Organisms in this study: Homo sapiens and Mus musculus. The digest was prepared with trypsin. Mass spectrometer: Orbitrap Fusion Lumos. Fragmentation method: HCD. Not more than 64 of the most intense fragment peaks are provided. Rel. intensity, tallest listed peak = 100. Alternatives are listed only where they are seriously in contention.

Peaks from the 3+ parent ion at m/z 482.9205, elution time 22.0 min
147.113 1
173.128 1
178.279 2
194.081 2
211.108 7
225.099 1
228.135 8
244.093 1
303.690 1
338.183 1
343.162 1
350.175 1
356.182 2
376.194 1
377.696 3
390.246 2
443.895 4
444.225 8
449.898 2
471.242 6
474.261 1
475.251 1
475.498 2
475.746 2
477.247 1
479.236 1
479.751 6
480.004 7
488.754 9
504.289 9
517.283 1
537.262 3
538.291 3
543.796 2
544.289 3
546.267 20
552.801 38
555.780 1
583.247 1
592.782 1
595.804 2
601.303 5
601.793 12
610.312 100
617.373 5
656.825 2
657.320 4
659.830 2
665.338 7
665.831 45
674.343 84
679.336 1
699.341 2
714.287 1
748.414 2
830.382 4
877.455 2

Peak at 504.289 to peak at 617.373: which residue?
The gap equals 113.084 and corresponds to leucine or isoleucine (L/I), which has a residue mass of 113.084.

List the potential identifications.
1) VQDAREMLNSRK, 99%

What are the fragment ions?
y10^2 = 610.312; y11^2 = 674.343; y11-NH3^2 = 665.831; y9^2 = 552.801; y4 = 504.289; b2 = 228.135; y11-H2O^2 = 665.338; b2-NH3 = 211.108; y5 = 617.373; b7 = 830.382; y9-NH3^2 = 544.289; y11^3 = 449.898; b6 = 699.341; y3 = 390.246; y9-H2O^2 = 543.796; y6 = 748.414; y7 = 877.455; y1 = 147.113; y8^2 = 517.283; int(QD) = 244.093; precursor-NH3^3 = 477.247; b3 = 343.162; b6^2 = 350.175